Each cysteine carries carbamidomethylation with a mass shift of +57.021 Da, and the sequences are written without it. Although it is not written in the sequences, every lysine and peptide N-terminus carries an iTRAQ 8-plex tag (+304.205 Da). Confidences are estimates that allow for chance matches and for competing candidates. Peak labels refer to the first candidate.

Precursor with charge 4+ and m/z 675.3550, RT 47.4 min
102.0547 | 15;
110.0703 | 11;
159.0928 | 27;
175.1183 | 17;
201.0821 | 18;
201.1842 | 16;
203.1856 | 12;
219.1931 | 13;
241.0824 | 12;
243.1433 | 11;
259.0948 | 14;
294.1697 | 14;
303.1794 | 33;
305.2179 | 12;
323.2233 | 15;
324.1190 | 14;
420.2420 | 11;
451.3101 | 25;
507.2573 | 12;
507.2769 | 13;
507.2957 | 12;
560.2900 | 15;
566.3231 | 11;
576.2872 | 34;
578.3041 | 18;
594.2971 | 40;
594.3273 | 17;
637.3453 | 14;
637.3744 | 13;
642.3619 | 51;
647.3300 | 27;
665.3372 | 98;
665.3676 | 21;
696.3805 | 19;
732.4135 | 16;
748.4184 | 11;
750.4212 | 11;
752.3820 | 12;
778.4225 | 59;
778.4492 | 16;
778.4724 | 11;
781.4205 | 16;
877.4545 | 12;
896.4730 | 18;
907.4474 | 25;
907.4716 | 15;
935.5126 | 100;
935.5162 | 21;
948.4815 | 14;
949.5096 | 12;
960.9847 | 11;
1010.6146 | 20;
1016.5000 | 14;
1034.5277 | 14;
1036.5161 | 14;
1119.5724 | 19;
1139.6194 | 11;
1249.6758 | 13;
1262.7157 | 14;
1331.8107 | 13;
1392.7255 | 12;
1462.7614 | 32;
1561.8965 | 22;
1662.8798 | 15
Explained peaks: 175.1183 [y1+], 303.1794 [y2+], 642.3619 [y5+], 935.5162 [y7+], 1262.7157 [y10+], 696.3805 [y11++], 1462.7614 [y12+], 781.4205 [y13++], 1662.8798 [y14+], 896.4730 [y15++], 960.9847 [y16++], 507.2769 [b2+], 594.2971 [b3+], 665.3372 [b4+], 778.4225 [b5+], 907.4716 [b6+], 1036.5161 [b7+], 576.2872 [b3-H2O+], 647.3300 [b4-H2O+], 637.3453 [a4+], 241.0824 [int. EE-H2O], 259.0948 [int. EE], 294.1697 [int. HR], 102.0547 [imm. E], 110.0703 [imm. H]
Best hit: SDSALEETVAEVLDHRPIEQR [99%]
Chemical formula: C107[13C]7H188N33[15N]O41 | Theoretical neutral mass: 2697.3876 Da | Precursor error: +1.2 ppm | Intensity explained: 48% | Backbone bonds with an ion: 14 of 20 | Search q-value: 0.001 | Source protein: DHHA2 domain-containing protein (PRUNE1, A0ABI8A2M2) | Protein's organism: Felis catus | Precursor neutral mass: 2697.391 Da | Residues the ladder does not order: S1-D2, V12-D14, H15-R16, P17-E19

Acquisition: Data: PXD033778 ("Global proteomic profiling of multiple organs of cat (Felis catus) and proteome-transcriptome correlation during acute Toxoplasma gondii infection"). The sample originates from Felis catus. Conditions of this sample: time: 7 days post-infection. Enzyme used for proteolysis: trypsin. Mass spectrometer used: TripleTOF 5600.